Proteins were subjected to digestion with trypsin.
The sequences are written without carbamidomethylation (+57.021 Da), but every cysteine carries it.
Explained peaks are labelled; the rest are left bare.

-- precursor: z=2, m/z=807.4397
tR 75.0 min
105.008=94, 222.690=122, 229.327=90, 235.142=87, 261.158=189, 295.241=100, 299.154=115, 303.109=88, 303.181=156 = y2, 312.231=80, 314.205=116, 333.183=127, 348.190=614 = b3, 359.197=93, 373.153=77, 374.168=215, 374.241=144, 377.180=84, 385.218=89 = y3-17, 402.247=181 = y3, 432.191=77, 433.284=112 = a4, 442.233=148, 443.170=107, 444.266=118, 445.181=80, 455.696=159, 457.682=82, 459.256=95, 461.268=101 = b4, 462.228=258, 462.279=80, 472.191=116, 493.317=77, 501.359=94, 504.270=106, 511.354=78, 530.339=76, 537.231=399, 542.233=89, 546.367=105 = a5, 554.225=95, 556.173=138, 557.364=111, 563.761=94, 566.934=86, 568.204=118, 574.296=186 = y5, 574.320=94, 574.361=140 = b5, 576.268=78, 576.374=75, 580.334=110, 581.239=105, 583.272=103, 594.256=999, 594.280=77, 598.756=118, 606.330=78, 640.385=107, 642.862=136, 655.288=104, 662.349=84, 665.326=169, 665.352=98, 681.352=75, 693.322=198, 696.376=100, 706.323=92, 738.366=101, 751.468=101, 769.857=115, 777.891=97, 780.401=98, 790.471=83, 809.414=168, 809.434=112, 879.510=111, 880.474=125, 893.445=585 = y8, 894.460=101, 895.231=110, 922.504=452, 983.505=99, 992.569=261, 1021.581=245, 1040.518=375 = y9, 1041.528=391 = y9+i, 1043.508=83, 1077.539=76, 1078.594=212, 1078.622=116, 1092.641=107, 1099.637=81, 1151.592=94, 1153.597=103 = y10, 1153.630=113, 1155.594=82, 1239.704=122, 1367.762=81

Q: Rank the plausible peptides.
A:
- SLFILFGVYGDVQR (firm, 99%)

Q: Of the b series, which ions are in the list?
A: b3, b4 and b5.

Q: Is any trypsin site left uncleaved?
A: No, none.

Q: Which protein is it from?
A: Polypyrimidine tract-binding protein 1 (PTBP1, P26599), residues 379 to 392.